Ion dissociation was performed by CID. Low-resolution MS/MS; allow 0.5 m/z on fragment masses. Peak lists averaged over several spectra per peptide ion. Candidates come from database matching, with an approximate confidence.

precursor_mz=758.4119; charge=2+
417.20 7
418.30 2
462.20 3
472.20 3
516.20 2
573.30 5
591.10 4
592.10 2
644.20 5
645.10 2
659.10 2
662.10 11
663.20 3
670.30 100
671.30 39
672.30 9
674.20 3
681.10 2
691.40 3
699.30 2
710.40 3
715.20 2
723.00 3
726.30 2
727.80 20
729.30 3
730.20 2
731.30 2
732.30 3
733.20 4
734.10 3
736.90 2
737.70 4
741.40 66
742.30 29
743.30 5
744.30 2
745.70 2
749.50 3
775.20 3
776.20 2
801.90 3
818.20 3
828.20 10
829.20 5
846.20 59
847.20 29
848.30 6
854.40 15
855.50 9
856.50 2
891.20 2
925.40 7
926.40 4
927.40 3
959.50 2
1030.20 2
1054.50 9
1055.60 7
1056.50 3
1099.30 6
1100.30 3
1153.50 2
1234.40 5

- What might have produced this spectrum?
  GFSAVEAIAPGVIER
Confidence in the match: near certain

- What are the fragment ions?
  417.20	y3
418.30	y3 isotope
462.20	b5
516.20	y4
591.10	b6
592.10	b6 isotope
644.20	b7-H2O
645.10	b7-H2O isotope
662.10	b7
663.20	b7 isotope
670.30	y6
671.30	y6 isotope
741.40	y7
742.30	y7 isotope
775.20	b8
828.20	b9-H2O
829.20	b9-H2O isotope
846.20	b9
847.20	b9 isotope
854.40	y8
855.50	y8 isotope
1054.50	y10
1055.60	y10 isotope

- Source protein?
  ATP synthase subunit alpha (atpA, P0ABB0), residues 125 to 139.

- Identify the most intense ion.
  m/z 670.30, ion y6, the last 6 residues (PGVIER), charge 1+.

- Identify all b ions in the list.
  b5, b6, b7, b8 and b9.